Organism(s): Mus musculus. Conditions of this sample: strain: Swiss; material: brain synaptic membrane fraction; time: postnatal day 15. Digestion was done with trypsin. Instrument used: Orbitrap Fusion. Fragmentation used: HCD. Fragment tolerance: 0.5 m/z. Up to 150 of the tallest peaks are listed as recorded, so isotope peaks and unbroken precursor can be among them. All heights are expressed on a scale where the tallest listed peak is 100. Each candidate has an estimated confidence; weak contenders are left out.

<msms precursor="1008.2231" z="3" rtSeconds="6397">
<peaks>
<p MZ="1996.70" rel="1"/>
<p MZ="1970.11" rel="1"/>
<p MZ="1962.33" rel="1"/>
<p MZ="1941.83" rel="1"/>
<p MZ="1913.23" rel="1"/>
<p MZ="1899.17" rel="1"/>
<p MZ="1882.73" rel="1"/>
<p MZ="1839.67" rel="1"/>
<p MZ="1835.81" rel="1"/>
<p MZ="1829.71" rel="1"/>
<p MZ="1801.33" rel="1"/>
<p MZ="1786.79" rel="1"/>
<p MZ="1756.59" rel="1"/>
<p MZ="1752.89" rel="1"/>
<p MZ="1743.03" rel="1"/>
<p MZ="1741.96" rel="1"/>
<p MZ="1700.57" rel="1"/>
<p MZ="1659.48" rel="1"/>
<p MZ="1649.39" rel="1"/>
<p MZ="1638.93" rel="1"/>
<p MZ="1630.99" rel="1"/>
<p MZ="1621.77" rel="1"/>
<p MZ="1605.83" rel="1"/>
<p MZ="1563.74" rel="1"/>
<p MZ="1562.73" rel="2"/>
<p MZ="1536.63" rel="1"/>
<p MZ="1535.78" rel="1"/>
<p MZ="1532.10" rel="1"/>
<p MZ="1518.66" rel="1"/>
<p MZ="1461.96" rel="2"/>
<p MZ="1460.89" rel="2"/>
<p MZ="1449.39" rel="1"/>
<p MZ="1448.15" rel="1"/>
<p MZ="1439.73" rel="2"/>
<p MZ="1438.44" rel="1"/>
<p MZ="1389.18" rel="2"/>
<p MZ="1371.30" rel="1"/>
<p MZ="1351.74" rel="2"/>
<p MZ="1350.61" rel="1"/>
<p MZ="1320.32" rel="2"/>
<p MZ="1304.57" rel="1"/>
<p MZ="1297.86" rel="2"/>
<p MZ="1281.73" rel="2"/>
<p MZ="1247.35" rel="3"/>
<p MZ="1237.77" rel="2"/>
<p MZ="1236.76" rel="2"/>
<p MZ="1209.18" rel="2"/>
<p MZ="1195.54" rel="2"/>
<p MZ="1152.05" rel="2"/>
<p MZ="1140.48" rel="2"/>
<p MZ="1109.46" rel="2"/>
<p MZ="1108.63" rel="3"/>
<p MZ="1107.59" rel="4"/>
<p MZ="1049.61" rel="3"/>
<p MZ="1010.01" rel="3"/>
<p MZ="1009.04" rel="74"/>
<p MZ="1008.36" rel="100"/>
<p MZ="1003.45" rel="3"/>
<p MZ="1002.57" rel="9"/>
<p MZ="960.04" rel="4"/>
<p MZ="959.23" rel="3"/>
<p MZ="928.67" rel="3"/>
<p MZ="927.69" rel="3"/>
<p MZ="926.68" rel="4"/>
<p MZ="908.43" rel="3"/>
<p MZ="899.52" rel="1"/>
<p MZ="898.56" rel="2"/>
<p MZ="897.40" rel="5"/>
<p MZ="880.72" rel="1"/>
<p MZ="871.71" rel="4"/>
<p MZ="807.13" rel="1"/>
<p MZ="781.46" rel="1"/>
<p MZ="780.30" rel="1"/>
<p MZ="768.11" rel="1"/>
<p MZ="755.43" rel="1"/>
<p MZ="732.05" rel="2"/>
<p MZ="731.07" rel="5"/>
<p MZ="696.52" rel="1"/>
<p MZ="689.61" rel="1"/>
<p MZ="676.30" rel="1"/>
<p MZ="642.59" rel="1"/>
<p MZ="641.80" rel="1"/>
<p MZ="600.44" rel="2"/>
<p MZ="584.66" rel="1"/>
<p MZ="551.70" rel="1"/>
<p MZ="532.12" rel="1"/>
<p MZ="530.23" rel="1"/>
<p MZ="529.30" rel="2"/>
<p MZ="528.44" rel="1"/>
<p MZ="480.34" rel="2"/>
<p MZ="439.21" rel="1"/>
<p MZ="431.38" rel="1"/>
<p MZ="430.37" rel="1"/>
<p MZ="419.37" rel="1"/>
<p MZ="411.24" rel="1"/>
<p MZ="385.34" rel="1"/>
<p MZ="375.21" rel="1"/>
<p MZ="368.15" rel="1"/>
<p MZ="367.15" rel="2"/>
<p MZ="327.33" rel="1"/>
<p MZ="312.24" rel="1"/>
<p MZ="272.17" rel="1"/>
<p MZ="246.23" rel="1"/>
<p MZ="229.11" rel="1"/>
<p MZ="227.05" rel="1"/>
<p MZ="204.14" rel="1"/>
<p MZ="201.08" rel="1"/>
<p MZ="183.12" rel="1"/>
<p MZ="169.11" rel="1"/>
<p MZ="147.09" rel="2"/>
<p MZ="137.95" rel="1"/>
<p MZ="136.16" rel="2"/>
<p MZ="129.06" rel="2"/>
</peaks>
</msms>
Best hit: KGSQECFQFILPALPHAIDLLRDAIVK - 99%
Monoisotopic mass: 3021.6474 Da
Share of listed intensity explained: 15%
Bond coverage: 10 of 26
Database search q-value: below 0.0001
From protein: Gephyrin (Gphn, Q8BUV3)
Order not fixed by the main ion series: G2-Q4, C6-F7, F9-L11, P12-L14, P15-D23, A24-I25
Annotation: y1-18 (129.06), y1 (147.09), b2-17 (169.11), b4^2 (201.08), y2-17 (229.11), y2 (246.23), y4 (430.37), y13^2 (731.07), b7 (780.30), y16^2 (871.71), b8 (908.43), b25^3 (926.68), p-18^3 (1002.57), y22^2 (1247.35), b11 (1281.73), b25^2 (1389.18), y26^2 (1448.15), y13 (1460.89), y13 iso1 (1461.96), b14 (1562.73), b14 iso1 (1563.74), y16 (1741.96), y16 iso1 (1743.03)